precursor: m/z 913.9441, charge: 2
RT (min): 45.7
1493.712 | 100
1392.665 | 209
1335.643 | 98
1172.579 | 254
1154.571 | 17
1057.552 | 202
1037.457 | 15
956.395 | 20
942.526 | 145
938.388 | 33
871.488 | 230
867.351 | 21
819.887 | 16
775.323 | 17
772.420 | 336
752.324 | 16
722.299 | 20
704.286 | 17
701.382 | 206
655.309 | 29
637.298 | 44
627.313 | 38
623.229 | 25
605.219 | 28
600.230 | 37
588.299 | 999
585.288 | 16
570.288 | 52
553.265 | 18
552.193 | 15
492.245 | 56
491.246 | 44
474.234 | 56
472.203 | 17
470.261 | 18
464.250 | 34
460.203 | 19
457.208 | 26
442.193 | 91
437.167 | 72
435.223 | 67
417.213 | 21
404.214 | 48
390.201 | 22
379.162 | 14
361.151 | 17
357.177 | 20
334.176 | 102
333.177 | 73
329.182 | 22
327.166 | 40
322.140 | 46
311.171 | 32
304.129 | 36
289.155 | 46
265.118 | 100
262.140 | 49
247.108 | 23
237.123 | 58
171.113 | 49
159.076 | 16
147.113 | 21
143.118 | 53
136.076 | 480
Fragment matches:
147.113  y_1
262.140  y_2
333.177  y_3
404.214  y_4
491.246  y_5
588.299  y_6
701.382  y_7
772.420  y_8
871.488  y_9
942.526  y_10
1057.552  y_11
1172.579  y_12
1335.643  y_13
1392.665  y_14
1493.712  y_15
171.113  b_2
334.176  b_3
435.223  b_4
492.245  b_5
655.309  b_6
956.395  b_9
570.288  y_6-H2O
1154.571  y_12-H2O
819.887  y_16-H2O(2+)
417.213  b_4-H2O
474.234  b_5-H2O
637.298  b_6-H2O
752.324  b_7-H2O
867.351  b_8-H2O
938.388  b_9-H2O
1037.457  b_10-H2O
143.118  a_2
464.250  a_5
627.313  a_6
159.076  internal TG
237.123  internal YT-CO
247.108  internal YT-H2O
265.118  internal YT
304.129  internal YTG-H2O
322.140  internal YTG
327.166  internal PSAA
357.177  internal N[Deamidated]AVA
437.167  internal TGYD
442.193  internal PSAAD
136.076  Y immonium
Interpretation: GLYTGYDN[Deamidated]AVALPSAADK
Match confidence: firm
Mods: deamidation on N8
Theoretical neutral mass: 1825.8734 Da
Bond coverage: 16 of 17
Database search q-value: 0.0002
Protein match: Photosystem II extrinsic protein O (psbO, P10549)
Taxon: Synechocystis sp.
Neutral mass: 1825.874 Da

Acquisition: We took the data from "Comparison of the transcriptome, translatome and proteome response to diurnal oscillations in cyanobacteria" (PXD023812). Material from Synechocystis sp. PCC 6803 substr. GT-I was analysed. The study asks why oscillating transcription under day-night cycles does not translate into oscillating protein levels in cyanobacteria. Synechocystis sp. PCC 6803 was grown in a turbidostat photobioreactor under an artificial sinusoidal day-night light regime and sampled at five diurnal time points in duplicate. The runs are the shotgun proteomics layer of a transcriptome, translatome and proteome comparison. Sample conditions: strain: PCC 6803 substrain GT-I; material: cells; medium: BG-11; setting: turbidostat photobioreactor, artificial day-night light regime, 7% CO2. Digest: trypsin. The instrument was Q Exactive HF, and the fragmentation method was HCD.